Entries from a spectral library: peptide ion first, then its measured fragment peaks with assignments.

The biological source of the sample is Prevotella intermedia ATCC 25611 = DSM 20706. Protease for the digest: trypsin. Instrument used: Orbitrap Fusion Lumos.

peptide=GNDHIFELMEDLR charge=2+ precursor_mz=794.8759
BEGIN PEAKS
	102.055 3 <imm(E)>
	110.071 28 <imm(H)>
	120.080 11 <imm(F)>
	129.102 9
	136.075 11
	147.112 4
	148.882 3
	148.889 3
	148.896 4
	148.904 6
	148.912 10
	148.928 19
	148.936 11
	148.944 5
	148.951 3
	148.959 3
	150.066 6
	158.092 4 <y1-NH3>
	159.076 3
	172.071 3 <b2>
	175.118 19 <y1>
	213.123 3
	214.155 3
	215.138 3
	219.079 3
	223.155 13 <internal HI-CO>
	225.098 6 <internal DH-CO>
	226.119 3
	230.077 4 <internal ND>
	231.067 3
	233.129 3
	233.165 6
	235.081 2
	247.104 3
	247.123 3
	251.150 9 <internal HI>
	253.093 11 <internal DH>
	258.145 4
	271.176 3 <y2-NH3>
	277.118 6 <internal FE>
	288.203 96 <y2>
	302.581 2
	316.921 3
	344.138 4
	376.116 3 <internal MED>
	379.136 10
	389.120 3
	389.214 3
	390.200 3 <internal IFE>
	396.163 48 <a4>
	396.191 4
	403.230 8 <y3>
	406.146 4 <b4-H2O>
	407.131 7 <b4-NH3>
	424.158 64 <b4>
	436.229 4
	489.203 3 <internal LMED>
	491.237 6
	492.219 5
	504.214 3
	509.246 33 <a5>
	519.234 5 <b5-H2O>
	520.213 5 <b5-NH3>
	532.270 5 <y4>
	537.242 29 <b5>
	601.294 17
	636.326 3
	646.285 3 <y5-NH3>
	651.831 5 <y10 2+>
	652.330 9
	657.321 3
	663.314 11 <y5>
	673.841 5
	684.306 5 <b6>
	709.344 4 <y11 2+>
	736.373 4
	741.425 4
	776.396 19 <y6>
	779.379 8
	786.364 7 <p-NH3 2+>
	812.910 4
	813.355 7 <b7>
	881.440 4
	887.432 4 <y7-H2O>
	899.437 4
	905.442 23 <y7>
	909.943 4
	910.457 5
	914.456 5
	923.523 3
	926.435 6 <b8>
	1001.985 5
	1016.454 3
	1052.507 100 <y8>
	1084.560 7
	1134.047 3
	1165.591 32 <y9>
	1166.594 47 <y9 13C>
	1302.552 8
	1346.665 3
END PEAKS
Chance of being right: 99%

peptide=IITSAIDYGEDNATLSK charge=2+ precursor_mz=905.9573
BEGIN PEAKS
	108.562 8
	110.750 9
	129.019 8
	129.102 13 <y1-H2O>
	132.569 8
	133.069 12
	137.392 12
	147.113 9 <y1>
	156.608 10
	171.076 27
	174.758 15
	178.246 57
	199.180 100 <a2>
	227.175 65 <b2>
	234.145 21 <y2>
	242.113 33 <internal TSA-H2O>
	260.124 36 <internal TSA>
	298.215 13
	328.224 22 <b3>
	347.228 17 <y3>
	353.326 14
	355.198 26
	373.208 32 <internal ITSA>
	397.243 15 <b4-H2O>
	448.277 34 <y4>
	450.270 27
	468.282 34 <b5-H2O>
	486.292 17 <b5>
	591.457 16
	748.383 21 <y7>
	934.446 62 <y9>
	1097.510 56 <y10>
	1109.469 17
	1132.929 18
	1212.534 86 <y11>
	1325.619 41 <y12>
	1396.649 21 <y13>
	1483.682 26 <y14>
	1584.738 33 <y15>
END PEAKS
Chance of being right: 99%

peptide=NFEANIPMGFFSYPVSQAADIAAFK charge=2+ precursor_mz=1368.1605
BEGIN PEAKS
	110.943 7
	120.080 7 <imm(F)>
	132.459 10
	133.408 8
	134.844 9
	149.742 8
	153.103 8
	158.787 9
	162.221 8
	164.946 11
	187.443 11
	192.511 10
	192.945 11
	196.588 12
	202.045 10
	234.124 25 <a2>
	243.165 10
	262.118 48 <b2>
	293.191 12
	294.180 20 <y2>
	297.120 14 <internal EAN-H2O>
	315.130 17 <internal EAN>
	354.177 12
	391.161 41 <b3>
	405.195 13
	433.189 13 <internal PMGF>
	436.254 18 <y4>
	462.198 34 <b4>
	477.218 12
	549.339 15 <y5>
	559.214 15 <b5-NH3>
	576.241 30 <b5>
	627.279 17
	644.304 17
	647.171 15
	664.363 16 <y6>
	669.321 30
	672.298 22 <b6-NH3>
	689.325 38 <b6>
	764.993 12
	803.839 13
	1021.525 33 <y10>
	1217.650 100 <y12>
	1380.715 19 <y13>
	1614.792 12
	1619.374 14
	1748.919 15
END PEAKS
Chance of being right: 99%